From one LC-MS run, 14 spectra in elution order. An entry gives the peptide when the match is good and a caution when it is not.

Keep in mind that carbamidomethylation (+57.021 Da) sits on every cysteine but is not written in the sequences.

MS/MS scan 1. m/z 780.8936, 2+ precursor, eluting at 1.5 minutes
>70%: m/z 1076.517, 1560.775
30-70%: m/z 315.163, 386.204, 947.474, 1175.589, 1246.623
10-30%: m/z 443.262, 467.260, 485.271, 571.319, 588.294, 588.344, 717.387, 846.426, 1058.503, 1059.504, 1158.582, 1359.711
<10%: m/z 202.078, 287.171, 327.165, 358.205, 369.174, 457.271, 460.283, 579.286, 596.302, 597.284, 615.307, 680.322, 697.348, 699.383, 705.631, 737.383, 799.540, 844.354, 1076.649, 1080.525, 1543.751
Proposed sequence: SNLAVETEEQQGKK [high]
Explained peaks: {"202.078": "b2", "287.171": "a3", "315.163": "b3", "358.205": "a4", "369.174": "b4-NH3", "386.204": "b4", "443.262": "y4-NH3", "457.271": "a5", "460.283": "y4", "467.260": "b5-H2O", "485.271": "b5", "571.319": "y5-NH3", "579.286": "y10-H2O++", "588.294": "y10++", "588.344": "y5", "596.302": "b6-H2O", "597.284": "b6-NH3", "615.307": "y11-NH3++", "697.348": "b7-H2O", "699.383": "y6-H2O", "717.387": "y6", "737.383": "y13++", "846.426": "y7", "947.474": "y8", "1058.503": "y9-H2O", "1059.504": "y9-NH3", "1076.517": "y9", "1158.582": "y10-NH3", "1175.589": "y10", "1246.623": "y11", "1359.711": "y12", "1560.775": "prec"}

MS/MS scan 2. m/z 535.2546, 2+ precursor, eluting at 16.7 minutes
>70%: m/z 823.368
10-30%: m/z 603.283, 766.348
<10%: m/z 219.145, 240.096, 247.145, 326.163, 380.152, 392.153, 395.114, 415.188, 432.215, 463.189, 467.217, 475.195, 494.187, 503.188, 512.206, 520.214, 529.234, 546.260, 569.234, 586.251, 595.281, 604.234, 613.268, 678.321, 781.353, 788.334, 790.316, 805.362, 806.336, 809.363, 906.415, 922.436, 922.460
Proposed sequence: FVGYGNQER [high]
Explained peaks: {"219.145": "a2", "247.145": "b2", "392.153": "int. GYGN", "415.188": "y3-NH3", "432.215": "y3", "463.189": "int. YGNQ", "529.234": "y4-NH3", "546.260": "y4", "586.251": "y5-NH3", "603.283": "y5", "766.348": "b7", "805.362": "y7-H2O", "806.336": "y7-NH3", "823.368": "y7", "922.436": "y8"}

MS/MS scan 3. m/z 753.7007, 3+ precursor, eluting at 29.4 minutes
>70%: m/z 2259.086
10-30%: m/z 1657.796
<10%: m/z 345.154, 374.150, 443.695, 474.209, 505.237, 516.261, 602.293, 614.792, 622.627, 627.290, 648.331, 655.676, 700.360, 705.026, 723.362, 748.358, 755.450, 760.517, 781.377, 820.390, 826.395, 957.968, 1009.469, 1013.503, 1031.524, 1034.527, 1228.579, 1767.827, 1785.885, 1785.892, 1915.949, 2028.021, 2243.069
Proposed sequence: CAIEKPGSCPKPTGAGLCVEK [fairly high]
Explained peaks: {"345.154": "b3", "516.261": "y10++", "602.293": "b5", "614.792": "b11++", "627.290": "int. PGSCPK", "648.331": "y5", "700.360": "y20+++", "820.390": "y16-H2O++", "957.968": "y18++", "1013.503": "y10-H2O", "1031.524": "y10", "1228.579": "b11", "1657.796": "y16", "1785.892": "y17", "2028.021": "y19", "2259.086": "prec"}

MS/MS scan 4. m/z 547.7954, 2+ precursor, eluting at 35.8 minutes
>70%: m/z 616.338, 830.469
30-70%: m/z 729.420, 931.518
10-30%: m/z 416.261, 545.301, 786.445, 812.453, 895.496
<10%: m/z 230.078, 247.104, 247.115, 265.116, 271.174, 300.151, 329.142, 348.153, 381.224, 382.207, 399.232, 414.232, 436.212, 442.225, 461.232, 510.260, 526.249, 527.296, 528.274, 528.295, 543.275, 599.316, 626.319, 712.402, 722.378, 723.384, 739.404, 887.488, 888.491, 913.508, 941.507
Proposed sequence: YTTLAEQLR [high]
Explained peaks: {"247.104": "b2-H2O", "265.116": "b2", "271.174": "y2-NH3", "329.142": "int. AEQ", "348.153": "b3-H2O", "399.232": "y3-NH3", "416.261": "y3", "442.225": "int. LAEQ", "461.232": "b4-H2O", "527.296": "y4-H2O", "528.274": "y4-NH3", "545.301": "y4", "599.316": "y5-NH3", "616.338": "y5", "712.402": "y6-NH3", "729.420": "y6", "812.453": "y7-H2O", "830.469": "y7", "913.508": "y8-H2O", "931.518": "y8"}

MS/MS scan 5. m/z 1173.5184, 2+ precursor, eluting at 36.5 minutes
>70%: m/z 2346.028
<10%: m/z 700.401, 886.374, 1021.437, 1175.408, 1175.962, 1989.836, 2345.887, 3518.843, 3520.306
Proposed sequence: IDKPFVPDSSCEPGEMHDGTK [low]
Explained peaks: {"700.401": "b6", "886.374": "b16-H2O++", "1021.437": "b18++", "1989.836": "y18", "2346.028": "prec"}

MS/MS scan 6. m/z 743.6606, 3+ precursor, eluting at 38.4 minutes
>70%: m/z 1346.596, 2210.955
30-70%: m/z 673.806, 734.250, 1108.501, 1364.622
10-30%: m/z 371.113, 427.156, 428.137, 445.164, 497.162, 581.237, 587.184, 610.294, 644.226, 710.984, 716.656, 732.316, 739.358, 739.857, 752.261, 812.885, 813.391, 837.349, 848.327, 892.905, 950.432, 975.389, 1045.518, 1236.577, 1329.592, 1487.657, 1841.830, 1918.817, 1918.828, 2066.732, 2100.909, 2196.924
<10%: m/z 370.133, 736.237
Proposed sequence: QGSDGCFIQQGTLYHNEM[+15.9949]K [high]
Explained peaks: {"370.133": "b4-H2O", "371.113": "b4-NH3", "427.156": "b5-H2O", "428.137": "b5-NH3", "445.164": "b5", "587.184": "b6-H2O", "610.294": "y5-CH4SO", "673.806": "y11-H2O++", "734.250": "b7-H2O", "739.358": "y12++", "739.857": "y12++ M+1", "752.261": "b7", "812.885": "y13++", "813.391": "y13++ M+1", "837.349": "y6", "848.327": "b8-NH3", "892.905": "y14++", "950.432": "y7", "975.389": "b9-H2O", "1108.501": "y9", "1236.577": "y10", "1346.596": "y11-H2O", "1364.622": "y11", "1841.830": "y15", "1918.817": "b17-NH3", "2100.909": "y18"}

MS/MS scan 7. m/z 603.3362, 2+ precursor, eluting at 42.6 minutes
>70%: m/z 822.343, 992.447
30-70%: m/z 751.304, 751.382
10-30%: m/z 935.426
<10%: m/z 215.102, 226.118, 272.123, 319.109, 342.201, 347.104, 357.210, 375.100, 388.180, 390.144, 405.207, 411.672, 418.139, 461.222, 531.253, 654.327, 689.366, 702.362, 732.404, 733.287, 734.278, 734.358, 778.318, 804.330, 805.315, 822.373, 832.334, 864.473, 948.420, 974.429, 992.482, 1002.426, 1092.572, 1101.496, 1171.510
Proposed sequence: IDIIPNVHER [fairly high]
Explained peaks: {"342.201": "b3", "654.327": "y5", "734.358": "y6-NH3", "751.382": "y6", "864.473": "y7", "1092.572": "y9"}

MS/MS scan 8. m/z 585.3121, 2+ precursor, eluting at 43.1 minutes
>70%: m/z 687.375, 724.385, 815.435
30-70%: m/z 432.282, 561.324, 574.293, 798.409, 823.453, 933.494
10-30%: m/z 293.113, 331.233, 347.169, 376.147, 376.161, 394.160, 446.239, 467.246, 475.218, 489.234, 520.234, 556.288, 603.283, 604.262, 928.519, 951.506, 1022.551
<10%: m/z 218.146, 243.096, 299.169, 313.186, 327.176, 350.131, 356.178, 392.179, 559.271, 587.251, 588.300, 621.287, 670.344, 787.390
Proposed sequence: FAQVYETIAK [high]
Explained peaks: {"299.169": "int. AQV", "331.233": "y3", "347.169": "b3", "376.147": "int. YET-H2O", "392.179": "int. VYE", "394.160": "int. YET", "432.282": "y4", "446.239": "b4", "561.324": "y5", "724.385": "y6", "823.453": "y7", "933.494": "y8-H2O", "951.506": "y8", "1022.551": "y9"}

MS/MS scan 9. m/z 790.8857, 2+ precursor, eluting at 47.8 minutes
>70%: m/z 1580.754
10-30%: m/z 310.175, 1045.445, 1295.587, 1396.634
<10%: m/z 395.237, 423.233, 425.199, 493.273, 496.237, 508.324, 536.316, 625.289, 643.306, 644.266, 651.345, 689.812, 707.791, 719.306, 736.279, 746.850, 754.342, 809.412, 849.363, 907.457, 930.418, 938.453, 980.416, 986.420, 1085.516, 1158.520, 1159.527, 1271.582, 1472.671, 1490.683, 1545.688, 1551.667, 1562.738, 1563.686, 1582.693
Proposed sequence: ALTHLDGTEFADYK [high]
Explained peaks: {"310.175": "y2", "395.237": "a4", "423.233": "b4", "425.199": "y3", "496.237": "y4", "508.324": "a5", "536.316": "b5", "625.289": "y5-H2O", "643.306": "y5", "651.345": "b6", "689.812": "y12-H2O++", "746.850": "y13-NH3++", "754.342": "y6-H2O", "809.412": "b8", "930.418": "y8", "938.453": "b9", "1045.445": "y9", "1085.516": "b10", "1158.520": "y10", "1159.527": "y10 M+1", "1271.582": "b12", "1295.587": "y11", "1396.634": "y12", "1580.754": "prec"}

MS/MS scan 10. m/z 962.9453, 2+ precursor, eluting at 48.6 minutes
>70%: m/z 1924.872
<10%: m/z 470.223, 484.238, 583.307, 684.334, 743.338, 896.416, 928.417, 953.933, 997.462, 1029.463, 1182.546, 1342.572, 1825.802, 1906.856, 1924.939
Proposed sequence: VPDSAICGQTPDCTLYK [fairly high]
Explained peaks: {"470.223": "b5", "484.238": "int. PDSAI", "583.307": "b6", "684.334": "y5", "743.338": "b7", "896.416": "y7", "928.417": "b9", "953.933": "prec-H2O++", "997.462": "y8", "1029.463": "b10", "1182.546": "y10", "1342.572": "y11", "1825.802": "y16", "1924.872": "prec"}

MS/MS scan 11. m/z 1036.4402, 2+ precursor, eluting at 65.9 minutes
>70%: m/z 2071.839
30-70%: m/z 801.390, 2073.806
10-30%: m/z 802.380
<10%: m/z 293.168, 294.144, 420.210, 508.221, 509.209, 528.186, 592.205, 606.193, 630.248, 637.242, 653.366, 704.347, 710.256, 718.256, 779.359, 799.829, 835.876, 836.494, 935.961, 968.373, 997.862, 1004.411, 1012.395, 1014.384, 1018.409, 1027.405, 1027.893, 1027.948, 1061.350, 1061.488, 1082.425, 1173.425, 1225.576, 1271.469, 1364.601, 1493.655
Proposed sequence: CCIFESGSACVPPVSMDR [fairly high]
Explained peaks: {"508.221": "y4", "704.347": "y6", "710.256": "b5", "801.390": "y7", "1012.395": "b9", "1271.469": "b11"}

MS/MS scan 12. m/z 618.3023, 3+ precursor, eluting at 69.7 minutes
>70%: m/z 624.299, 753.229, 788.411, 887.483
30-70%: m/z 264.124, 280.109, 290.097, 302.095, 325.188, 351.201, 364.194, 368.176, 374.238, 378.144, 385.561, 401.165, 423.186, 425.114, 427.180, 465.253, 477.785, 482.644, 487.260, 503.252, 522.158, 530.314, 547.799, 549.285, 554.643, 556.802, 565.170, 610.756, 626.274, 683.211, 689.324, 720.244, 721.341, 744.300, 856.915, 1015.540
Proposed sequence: CFSFQAPQVDGELVQK [fairly high]
Explained peaks: {"280.109": "a2", "290.097": "b2-H2O", "302.095": "int. DGE", "325.188": "int. PQV", "374.238": "y3", "401.165": "int. VDGE", "547.799": "y10-H2O++", "556.802": "y10++", "626.274": "int. PQVDGE", "788.411": "y7", "887.483": "y8", "1015.540": "y9"}

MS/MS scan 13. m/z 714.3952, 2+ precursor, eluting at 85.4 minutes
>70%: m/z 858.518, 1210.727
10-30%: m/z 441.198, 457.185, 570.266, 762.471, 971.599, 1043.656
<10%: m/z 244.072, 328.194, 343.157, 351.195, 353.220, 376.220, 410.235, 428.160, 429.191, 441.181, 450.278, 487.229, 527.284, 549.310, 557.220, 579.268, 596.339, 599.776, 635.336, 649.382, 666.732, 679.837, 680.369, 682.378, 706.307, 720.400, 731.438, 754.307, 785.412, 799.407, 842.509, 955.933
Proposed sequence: GCPAALPLVNIFR [fairly high]
Explained peaks: {"353.220": "int. PAAL", "429.191": "a5", "457.185": "b5", "549.310": "y4", "570.266": "b6", "858.518": "y7", "971.599": "y8", "1210.727": "y11"}

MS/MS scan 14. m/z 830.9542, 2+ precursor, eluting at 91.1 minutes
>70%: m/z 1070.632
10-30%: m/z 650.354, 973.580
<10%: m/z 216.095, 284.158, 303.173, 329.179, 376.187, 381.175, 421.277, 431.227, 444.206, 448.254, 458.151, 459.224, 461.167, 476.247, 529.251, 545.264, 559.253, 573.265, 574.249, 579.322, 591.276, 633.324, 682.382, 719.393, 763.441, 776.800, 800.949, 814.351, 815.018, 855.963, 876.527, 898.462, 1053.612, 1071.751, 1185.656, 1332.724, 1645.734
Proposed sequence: TNLFDPPIIAQYIR [high]
Explained peaks: {"216.095": "b2", "329.179": "b3", "376.187": "int. LFD", "421.277": "int. PPII", "448.254": "a4", "459.224": "b4-NH3", "476.247": "b4", "573.265": "b5-H2O", "574.249": "b5-NH3", "579.322": "y4", "591.276": "b5", "633.324": "y5-NH3", "650.354": "y5", "763.441": "y6", "876.527": "y7", "898.462": "b8", "973.580": "y8", "1053.612": "y9-NH3", "1070.632": "y9", "1185.656": "y10", "1332.724": "y11"}

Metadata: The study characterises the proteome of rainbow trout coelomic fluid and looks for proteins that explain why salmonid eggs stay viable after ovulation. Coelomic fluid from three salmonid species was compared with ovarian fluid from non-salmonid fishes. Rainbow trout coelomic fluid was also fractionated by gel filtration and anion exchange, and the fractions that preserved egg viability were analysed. Enzymatic digestion was performed using trypsin. MS instrument: timsTOF Pro.